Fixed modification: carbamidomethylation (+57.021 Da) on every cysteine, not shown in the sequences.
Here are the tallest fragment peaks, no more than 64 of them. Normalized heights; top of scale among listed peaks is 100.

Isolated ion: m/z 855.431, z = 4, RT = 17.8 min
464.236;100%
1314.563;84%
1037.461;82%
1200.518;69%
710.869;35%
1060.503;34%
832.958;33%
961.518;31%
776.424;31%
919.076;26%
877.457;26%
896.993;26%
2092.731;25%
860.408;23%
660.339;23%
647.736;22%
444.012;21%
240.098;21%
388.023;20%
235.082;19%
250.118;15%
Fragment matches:
y4+	464.236
b13-NH3++	660.339
b14-NH3++	710.869
y8-NH3+	860.408
b17++	896.993
y9+	1037.461
y10+	1200.518
y11+	1314.563
Possible peptides: {"LAHSGQGSLRDTITLLEQAINYCDNAITESK": "30%", "LAHSGQGSLRDTLTLLEQAINYCDNAITESK": "30%"}

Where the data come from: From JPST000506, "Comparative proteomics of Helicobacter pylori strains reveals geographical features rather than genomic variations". enzyme=trypsin.